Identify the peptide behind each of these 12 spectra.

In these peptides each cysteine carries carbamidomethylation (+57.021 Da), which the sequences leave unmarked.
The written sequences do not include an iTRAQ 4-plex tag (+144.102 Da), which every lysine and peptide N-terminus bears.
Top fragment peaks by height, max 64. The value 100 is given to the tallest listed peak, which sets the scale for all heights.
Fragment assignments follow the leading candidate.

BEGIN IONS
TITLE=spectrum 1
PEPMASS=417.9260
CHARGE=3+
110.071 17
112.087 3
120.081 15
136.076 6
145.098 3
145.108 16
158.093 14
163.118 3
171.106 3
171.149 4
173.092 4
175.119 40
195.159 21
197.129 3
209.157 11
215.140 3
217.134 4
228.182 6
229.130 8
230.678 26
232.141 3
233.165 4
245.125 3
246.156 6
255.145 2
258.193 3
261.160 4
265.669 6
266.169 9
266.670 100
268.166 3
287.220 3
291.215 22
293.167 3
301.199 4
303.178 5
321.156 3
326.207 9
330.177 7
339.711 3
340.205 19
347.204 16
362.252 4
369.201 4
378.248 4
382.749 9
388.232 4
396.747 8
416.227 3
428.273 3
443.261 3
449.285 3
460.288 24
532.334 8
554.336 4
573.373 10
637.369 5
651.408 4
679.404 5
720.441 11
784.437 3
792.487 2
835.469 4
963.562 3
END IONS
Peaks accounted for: y1 = 291.215, y4 = 679.404, y4(2+) = 340.205, y5 = 792.487, y5(2+) = 396.747, b1 = 246.156, b2 = 347.204, b3 = 460.288, b4 = 573.373, y5-17(2+) = 388.232, tag ion = 145.108
Top hit: TTLLQM[+15.9949]LK
Confidence in the match: 0.95

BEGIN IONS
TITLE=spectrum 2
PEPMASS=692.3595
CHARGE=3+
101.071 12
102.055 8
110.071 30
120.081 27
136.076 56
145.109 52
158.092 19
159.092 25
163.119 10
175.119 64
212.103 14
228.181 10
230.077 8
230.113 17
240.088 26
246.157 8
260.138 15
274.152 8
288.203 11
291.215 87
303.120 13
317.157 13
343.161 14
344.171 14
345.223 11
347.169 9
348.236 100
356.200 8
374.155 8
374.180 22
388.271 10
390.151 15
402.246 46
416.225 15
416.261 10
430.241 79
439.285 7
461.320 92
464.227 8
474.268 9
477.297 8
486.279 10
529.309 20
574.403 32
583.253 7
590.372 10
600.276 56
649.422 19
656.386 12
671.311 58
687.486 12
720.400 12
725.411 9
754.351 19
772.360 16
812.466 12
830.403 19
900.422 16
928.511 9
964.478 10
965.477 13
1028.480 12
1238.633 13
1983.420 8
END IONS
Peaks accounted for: y1 = 291.215, y2 = 348.236, y3 = 461.320, y4 = 574.403, y5 = 687.486, b1 = 260.138, b2 = 374.180, b4 = 600.276, b5 = 671.311, b6 = 772.360, b7 = 900.422, b8 = 1028.480, b4-17 = 583.253, b6-18 = 754.351, internal NDL = 343.161, imm Q = 101.071, imm E = 102.055, tag ion = 145.109
Top hit: DNPEATQQMNDLIIGK
Confidence in the match: 0.99

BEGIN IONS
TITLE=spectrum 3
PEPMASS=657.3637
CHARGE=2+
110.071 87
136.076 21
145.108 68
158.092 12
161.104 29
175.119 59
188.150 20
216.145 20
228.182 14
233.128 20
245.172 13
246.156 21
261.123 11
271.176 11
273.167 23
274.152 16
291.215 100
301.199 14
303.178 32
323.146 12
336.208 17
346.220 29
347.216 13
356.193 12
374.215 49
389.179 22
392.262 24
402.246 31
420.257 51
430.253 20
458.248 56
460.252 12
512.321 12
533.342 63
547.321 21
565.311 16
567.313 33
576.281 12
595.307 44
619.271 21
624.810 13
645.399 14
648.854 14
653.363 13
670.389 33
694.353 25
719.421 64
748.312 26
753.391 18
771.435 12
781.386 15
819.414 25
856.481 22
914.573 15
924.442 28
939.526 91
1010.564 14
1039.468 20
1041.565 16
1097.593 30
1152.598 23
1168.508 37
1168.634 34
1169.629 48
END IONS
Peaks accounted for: y1 = 291.215, y2 = 420.257, y3 = 533.342, y4 = 719.421, y5 = 856.481, y7 = 1041.565, b1 = 273.167, b3 = 458.248, b4 = 595.307, b5 = 781.386, y2-18 = 402.246, a1 = 245.172, a3 = 430.253, a4 = 567.313, a5 = 753.391, p-17(2+) = 648.854, internal GQH = 323.146, imm H = 110.071, tag ion = 145.108
Top hit: QGQHWLEK
Confidence in the match: 0.99

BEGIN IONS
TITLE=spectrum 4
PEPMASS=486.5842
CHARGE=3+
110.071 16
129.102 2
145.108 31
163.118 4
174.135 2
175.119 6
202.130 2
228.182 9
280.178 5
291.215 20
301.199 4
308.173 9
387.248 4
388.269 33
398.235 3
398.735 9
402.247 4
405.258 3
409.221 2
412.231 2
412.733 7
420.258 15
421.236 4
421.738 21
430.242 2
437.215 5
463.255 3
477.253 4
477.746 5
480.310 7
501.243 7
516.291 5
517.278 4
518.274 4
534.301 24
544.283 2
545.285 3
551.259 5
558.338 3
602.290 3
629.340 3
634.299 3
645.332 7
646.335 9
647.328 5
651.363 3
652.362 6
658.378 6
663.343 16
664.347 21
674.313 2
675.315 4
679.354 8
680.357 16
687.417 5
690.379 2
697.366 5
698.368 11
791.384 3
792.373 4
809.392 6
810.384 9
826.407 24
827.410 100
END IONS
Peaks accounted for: y1 = 291.215, y2 = 388.269, y6(2+) = 412.733, y7(2+) = 477.253, b4 = 634.299, y5-17 = 679.354, imm H = 110.071, tag ion = 145.108
Top hit: LCSEQGNHPK
Confidence in the match: 0.90

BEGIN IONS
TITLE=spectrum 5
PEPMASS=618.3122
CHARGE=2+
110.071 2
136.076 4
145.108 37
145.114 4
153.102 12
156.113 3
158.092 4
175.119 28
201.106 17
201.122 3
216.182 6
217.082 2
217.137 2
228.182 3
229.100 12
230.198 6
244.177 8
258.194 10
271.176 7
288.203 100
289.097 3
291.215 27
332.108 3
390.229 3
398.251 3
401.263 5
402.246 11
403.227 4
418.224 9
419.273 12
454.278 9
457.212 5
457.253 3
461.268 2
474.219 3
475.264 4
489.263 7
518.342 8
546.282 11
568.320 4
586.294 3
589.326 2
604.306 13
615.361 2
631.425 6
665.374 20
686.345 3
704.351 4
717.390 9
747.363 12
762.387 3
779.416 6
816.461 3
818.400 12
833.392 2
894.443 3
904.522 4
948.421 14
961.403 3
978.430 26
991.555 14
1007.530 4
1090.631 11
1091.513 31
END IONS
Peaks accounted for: y1 = 175.119, y2 = 288.203, y3 = 403.227, y7 = 747.363, y8 = 818.400, y9 = 978.430, b1 = 258.194, b2 = 418.224, b3 = 489.263, b4 = 546.282, b6 = 704.351, b7 = 833.392, b8 = 948.421, y1-17 = 158.092, y2-17 = 271.176, y9-17 = 961.403, b6-18 = 686.345, a1 = 230.198, a2 = 390.229, a3 = 461.268, internal SE = 217.082, internal CAG = 289.097, internal SED = 332.108, tag ion = 145.108
Top hit: LCAGASEDIR
Confidence in the match: 0.99

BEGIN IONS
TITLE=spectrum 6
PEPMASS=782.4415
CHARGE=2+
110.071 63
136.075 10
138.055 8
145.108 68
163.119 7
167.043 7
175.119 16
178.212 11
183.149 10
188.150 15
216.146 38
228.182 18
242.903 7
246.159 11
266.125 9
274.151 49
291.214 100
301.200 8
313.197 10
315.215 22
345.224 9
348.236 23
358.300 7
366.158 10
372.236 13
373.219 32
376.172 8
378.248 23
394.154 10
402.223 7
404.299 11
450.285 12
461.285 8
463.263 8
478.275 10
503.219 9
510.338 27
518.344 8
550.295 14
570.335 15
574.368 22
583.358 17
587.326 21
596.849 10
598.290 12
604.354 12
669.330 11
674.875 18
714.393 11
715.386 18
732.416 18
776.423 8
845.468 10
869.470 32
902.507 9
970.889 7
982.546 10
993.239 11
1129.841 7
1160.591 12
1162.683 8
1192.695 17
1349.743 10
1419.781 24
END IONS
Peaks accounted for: y1 = 291.214, y2 = 404.299, y3 = 518.344, y5 = 776.423, y8 = 1162.683, y9(2+) = 674.875, b1 = 216.146, b2 = 402.223, b8 = 1160.591, a1 = 188.150, tag ion = 145.108
Top hit: AWGGKEENLK
Confidence in the match: 0.98

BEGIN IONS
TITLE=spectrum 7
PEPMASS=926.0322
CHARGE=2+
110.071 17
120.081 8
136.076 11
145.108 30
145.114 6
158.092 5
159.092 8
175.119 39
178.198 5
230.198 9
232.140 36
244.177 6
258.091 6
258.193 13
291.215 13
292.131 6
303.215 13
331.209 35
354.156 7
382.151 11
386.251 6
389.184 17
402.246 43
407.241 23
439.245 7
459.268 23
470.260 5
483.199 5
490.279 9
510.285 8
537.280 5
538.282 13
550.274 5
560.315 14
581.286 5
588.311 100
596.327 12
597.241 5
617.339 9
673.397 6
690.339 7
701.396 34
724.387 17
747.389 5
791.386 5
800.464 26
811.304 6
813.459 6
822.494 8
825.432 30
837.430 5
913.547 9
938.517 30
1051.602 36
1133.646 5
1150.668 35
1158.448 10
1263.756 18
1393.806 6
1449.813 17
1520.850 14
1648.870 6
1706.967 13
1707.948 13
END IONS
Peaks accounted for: y1 = 175.119, y6 = 596.327, y8 = 724.387, y9 = 825.432, y10 = 938.517, y11 = 1051.602, y12 = 1150.668, y13 = 1263.756, y16 = 1520.850, b1 = 232.140, b2 = 331.209, b3 = 402.246, b4 = 459.268, b5 = 588.311, b6 = 701.396, b7 = 800.464, b8 = 913.547, b14 = 1449.813, y1-17 = 158.092, y12-17 = 1133.646, a2 = 303.215, a5 = 560.315, a6 = 673.397, imm H = 110.071, tag ion = 145.108
Top hit: SVAGEIVLITGAGHGIGR
Confidence in the match: 0.99

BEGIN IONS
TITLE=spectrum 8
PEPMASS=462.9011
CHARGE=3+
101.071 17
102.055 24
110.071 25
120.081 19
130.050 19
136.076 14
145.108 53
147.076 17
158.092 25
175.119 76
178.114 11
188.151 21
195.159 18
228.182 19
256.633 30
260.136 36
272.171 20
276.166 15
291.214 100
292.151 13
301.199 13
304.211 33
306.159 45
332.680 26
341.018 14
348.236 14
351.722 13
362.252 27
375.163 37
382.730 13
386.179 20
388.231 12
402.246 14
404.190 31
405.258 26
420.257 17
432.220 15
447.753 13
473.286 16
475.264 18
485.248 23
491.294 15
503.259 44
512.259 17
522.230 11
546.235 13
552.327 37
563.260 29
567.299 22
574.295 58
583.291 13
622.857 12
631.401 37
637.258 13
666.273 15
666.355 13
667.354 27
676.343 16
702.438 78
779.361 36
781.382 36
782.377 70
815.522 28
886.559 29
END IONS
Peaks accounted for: y1 = 175.119, y2 = 306.159, y4 = 563.260, y5 = 676.343, b3 = 512.259, b3(2+) = 256.633, b4 = 583.291, b4(2+) = 292.151, y1-17 = 158.092, y4-17 = 546.235, imm Q = 101.071, imm E = 102.055, imm H = 110.071, tag ion = 145.108
Top hit: THEAQIQEMR
Confidence in the match: 0.99

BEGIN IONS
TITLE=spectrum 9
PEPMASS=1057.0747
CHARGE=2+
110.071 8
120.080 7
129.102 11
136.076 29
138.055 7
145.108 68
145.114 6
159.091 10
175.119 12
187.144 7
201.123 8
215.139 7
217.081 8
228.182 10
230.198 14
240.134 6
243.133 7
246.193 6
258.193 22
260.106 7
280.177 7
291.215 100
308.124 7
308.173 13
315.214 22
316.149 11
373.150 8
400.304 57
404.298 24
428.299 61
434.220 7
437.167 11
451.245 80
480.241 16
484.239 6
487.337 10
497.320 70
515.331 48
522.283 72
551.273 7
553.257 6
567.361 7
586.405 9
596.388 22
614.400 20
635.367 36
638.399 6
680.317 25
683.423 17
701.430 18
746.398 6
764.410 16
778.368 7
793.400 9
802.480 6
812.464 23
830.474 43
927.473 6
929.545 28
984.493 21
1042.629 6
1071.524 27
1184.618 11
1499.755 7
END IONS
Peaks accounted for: y1 = 291.215, y2 = 451.245, y3 = 522.283, y4 = 635.367, y5 = 764.410, y6 = 927.473, y7 = 984.493, y8 = 1071.524, y9 = 1184.618, y12 = 1499.755, b1 = 258.193, b2 = 315.214, b3 = 428.299, b4 = 515.331, b5 = 614.400, b6 = 701.430, b7 = 830.474, b8 = 929.545, b9 = 1042.629, y2-17 = 434.220, y5-18 = 746.398, b4-18 = 497.320, b5-18 = 596.388, b6-18 = 683.423, b7-18 = 812.464, a1 = 230.198, a3 = 400.304, a4 = 487.337, a5 = 586.405, a7 = 802.480, internal LS = 201.123, internal EI-28 = 215.139, internal SE = 217.081, internal EI = 243.133, internal SGY = 308.124, internal VSE = 316.149, internal SGYE = 437.167, imm Y = 136.076, tag ion = 145.108
Top hit: IGLSVSEVISGYEIACK
Confidence in the match: 0.99

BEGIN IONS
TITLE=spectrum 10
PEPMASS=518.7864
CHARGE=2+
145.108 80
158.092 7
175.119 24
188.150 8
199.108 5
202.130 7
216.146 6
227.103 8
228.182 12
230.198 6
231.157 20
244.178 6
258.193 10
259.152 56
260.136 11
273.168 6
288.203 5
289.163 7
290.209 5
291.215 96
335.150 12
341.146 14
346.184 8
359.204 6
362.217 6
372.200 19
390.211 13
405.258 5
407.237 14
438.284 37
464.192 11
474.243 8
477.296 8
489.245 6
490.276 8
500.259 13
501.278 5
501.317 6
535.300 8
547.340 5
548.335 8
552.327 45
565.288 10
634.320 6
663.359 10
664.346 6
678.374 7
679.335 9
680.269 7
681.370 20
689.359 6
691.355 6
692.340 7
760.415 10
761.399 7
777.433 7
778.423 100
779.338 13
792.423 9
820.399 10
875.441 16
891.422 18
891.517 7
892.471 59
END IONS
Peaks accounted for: y1 = 291.215, y2 = 477.296, y3 = 548.335, b1 = 202.130, b2 = 273.168, b4 = 489.245, tag ion = 145.108
Top hit: GADTAWK
Confidence in the match: 0.90

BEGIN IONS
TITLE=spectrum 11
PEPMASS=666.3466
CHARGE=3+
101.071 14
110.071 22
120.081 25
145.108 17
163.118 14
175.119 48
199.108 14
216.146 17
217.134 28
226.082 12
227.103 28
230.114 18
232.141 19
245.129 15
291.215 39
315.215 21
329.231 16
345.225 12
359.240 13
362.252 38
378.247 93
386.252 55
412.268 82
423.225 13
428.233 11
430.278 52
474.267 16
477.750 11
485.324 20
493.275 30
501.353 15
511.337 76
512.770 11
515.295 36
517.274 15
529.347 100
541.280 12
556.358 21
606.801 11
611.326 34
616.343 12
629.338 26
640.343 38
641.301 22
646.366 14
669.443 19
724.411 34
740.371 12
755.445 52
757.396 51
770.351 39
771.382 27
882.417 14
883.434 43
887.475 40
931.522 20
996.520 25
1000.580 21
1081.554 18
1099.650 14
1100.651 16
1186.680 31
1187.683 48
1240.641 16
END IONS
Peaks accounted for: y1 = 175.119, y6 = 770.351, y7 = 883.434, y8 = 996.520, y10 = 1240.641, b1 = 216.146, b2 = 315.215, b3 = 386.252, b4 = 515.295, b5 = 629.338, b6 = 757.396, b5-18 = 611.326, b6-17 = 740.371, imm Q = 101.071, imm F = 120.081, tag ion = 145.108
Top hit: AVAENQPFLIEAMTYR
Confidence in the match: 0.99

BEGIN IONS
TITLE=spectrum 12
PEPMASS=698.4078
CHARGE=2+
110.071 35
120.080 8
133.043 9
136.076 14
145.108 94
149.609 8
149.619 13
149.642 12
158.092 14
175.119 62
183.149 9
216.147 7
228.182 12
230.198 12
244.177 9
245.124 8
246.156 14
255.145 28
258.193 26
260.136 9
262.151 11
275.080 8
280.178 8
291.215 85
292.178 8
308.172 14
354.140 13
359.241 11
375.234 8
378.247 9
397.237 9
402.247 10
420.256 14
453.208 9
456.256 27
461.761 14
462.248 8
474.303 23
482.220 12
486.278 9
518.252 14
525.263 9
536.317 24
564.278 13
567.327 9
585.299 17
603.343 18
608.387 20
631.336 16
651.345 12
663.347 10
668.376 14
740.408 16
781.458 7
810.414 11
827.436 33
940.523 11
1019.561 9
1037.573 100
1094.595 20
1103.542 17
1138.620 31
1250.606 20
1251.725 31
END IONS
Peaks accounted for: y1 = 175.119, y2 = 262.151, y3 = 375.234, y4 = 474.303, y5 = 603.343, y6 = 740.408, y7 = 827.436, y8 = 940.523, y9 = 1037.573, y10 = 1138.620, b1 = 258.193, b2 = 359.241, b6(2+) = 397.237, b7(2+) = 461.761, y1-17 = 158.092, y2-17 = 245.124, y7-17 = 810.414, y8-17(2+) = 462.248, y9-18 = 1019.561, a1 = 230.198, internal SHE = 354.140, internal SHEV = 453.208, internal PLSHE = 564.278, internal PLSHEV = 663.347, imm H = 110.071, tag ion = 145.108
Top hit: LTPLSHEVISR
Confidence in the match: 0.99

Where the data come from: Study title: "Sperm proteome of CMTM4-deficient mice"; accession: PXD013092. In terms of species, the sample is from Mus musculus. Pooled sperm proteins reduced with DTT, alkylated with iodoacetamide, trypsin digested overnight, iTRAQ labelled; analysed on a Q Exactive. Sample details: material: sperm; itraq mix: Cmtm4 knockout and wild type. The proteins were cleaved with trypsin. Instrument of acquisition: Q Exactive.